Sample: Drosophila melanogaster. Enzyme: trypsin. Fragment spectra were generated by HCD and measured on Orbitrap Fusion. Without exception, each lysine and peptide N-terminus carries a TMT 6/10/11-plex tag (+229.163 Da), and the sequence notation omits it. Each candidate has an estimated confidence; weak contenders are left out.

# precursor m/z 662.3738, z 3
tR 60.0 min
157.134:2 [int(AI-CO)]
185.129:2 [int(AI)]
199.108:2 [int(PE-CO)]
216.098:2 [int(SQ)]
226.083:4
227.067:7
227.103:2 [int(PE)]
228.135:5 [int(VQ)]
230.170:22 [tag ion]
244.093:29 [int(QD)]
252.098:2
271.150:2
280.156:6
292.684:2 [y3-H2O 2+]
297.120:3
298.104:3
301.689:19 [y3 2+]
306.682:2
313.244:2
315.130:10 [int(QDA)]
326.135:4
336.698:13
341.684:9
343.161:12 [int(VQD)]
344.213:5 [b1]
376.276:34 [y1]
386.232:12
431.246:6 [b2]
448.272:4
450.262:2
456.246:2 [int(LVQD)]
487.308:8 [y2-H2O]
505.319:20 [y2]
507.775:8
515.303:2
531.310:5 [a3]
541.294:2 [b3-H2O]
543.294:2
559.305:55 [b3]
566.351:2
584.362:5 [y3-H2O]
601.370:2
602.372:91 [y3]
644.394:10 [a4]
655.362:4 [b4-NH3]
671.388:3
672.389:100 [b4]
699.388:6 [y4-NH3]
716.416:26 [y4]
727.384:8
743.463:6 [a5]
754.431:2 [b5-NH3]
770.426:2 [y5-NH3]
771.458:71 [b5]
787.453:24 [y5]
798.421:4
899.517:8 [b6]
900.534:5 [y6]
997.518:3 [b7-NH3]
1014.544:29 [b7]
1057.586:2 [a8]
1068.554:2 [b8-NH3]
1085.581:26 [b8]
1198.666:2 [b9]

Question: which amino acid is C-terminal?
That is lysine (K).

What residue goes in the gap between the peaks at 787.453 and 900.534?
Gap 113.081: leucine or isoleucine (L/I), residue mass 113.084.

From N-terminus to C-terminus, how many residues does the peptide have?
Residues: 14.

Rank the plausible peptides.
NSQLVQDAIANPEK
Estimated confidence: 99%

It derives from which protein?
alpha-glucosidase (CD98hc, A0A0B4KGE4), residues 259 to 272.

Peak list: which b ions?
b1, b2, b3, b4, b5, b6, b7, b8 and b9.

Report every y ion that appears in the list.
y1, y2, y3, y4, y5 and y6.

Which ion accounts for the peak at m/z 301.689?
Ion: y3 2+. m/z: 301.689. Corresponds to the last 3 residues (PEK), charge 2+.